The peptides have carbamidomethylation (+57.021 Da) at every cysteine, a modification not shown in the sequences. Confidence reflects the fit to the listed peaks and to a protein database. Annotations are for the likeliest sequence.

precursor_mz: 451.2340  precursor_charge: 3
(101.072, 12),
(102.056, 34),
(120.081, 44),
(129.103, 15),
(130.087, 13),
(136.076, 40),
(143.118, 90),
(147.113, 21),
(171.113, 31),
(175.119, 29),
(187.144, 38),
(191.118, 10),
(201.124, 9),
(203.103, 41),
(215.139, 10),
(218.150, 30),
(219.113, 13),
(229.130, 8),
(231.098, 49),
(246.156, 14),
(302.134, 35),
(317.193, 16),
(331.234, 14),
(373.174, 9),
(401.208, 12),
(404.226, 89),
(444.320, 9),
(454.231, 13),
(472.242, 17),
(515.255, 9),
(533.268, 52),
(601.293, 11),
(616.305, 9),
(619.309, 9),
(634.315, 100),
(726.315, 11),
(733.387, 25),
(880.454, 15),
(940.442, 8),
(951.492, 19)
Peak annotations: 175.119 y1; 246.156 y2; 317.193 y3; 404.226 y4; 533.268 y5; 634.315 y6; 733.387 y7; 880.454 y8; 951.492 y9; 171.113 b2; 472.242 b5; 619.309 b6; 229.130 y2-NH3; 515.255 y5-H2O; 616.305 y6-H2O; 454.231 b5-H2O; 601.293 b6-H2O; 143.118 a2; 191.118 int AF-CO; 201.124 int VT; 203.103 int TE-CO; 219.113 int AF; 231.098 int TE; 302.134 int TEA; 102.056 immonium E; 120.081 immonium F
Ranked matches:
1. AVTEAFVTESAAR | 0.99
PTMs: none | Calculated mass: 1350.6779 Da | Cleavages seen: 10 of 12 | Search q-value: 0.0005 | Precursor neutral mass: 1350.680 Da | Order not shown by the fragments: A1-V2, T3-E4

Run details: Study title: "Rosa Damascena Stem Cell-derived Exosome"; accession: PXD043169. Sample organism: Rosa x damascena. Proteomic profiling of exosomes derived from Rosa damascena stem cells. Exosome proteins were separated by SDS-PAGE and the gel was cut into molecular-weight fractions that were digested and analysed by LC-MS/MS. Recorded for this sample: material: stem cell-derived exosome; extract: SDS-PAGE in-gel tryptic digest. Enzyme: trypsin. The experiment used Q Exactive as its mass spectrometer.